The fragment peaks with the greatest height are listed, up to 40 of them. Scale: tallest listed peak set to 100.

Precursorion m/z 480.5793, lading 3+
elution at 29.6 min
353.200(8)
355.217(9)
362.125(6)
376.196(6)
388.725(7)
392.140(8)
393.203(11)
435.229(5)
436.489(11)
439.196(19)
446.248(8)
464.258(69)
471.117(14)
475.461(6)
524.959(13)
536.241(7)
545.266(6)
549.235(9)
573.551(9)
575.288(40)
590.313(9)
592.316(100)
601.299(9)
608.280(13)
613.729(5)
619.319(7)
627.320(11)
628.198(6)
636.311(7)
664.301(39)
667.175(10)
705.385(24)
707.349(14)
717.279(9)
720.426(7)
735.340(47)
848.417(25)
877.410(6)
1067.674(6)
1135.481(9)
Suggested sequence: SVHDPAGALQAAFR
P(correct): 99%
Monoisotopic mass: 1438.7317 Da | Mass error: -10.8 ppm | Matched intensity: 68% | Bonds covered: 7 of 13 | Protein match: Tapasin (TAPBP, O15533) | Position in protein: 67-80 | Taxon: Homo sapiens | Precursor neutral mass: 1438.716 Da | Order taken from the database: S1-V2, H3-D4, A6-G7, A11-R14
Assignments: 353.20 (y6++), 376.20 (y3-NH3), 388.73 (y7++), 439.20 (b4), 446.25 (y4-H2O), 464.26 (y4), 536.24 (b5), 575.29 (y5-NH3), 592.32 (y5), 627.32 (y12++), 636.31 (a7), 664.30 (b7), 705.39 (y6), 707.35 (a8), 735.34 (b8), 848.42 (b9)

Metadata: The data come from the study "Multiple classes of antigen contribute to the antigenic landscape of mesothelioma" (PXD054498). Species: Homo sapiens. Sample details: material: pleural effusion cells; clinical group: epithelioid malignant pleural mesothelioma; extract: HLA class I peptides (W6/32 immunoprecipitation). Measurement was carried out with no protease digestion. Analysis was carried out on Bruker Daltonics timsTOF series.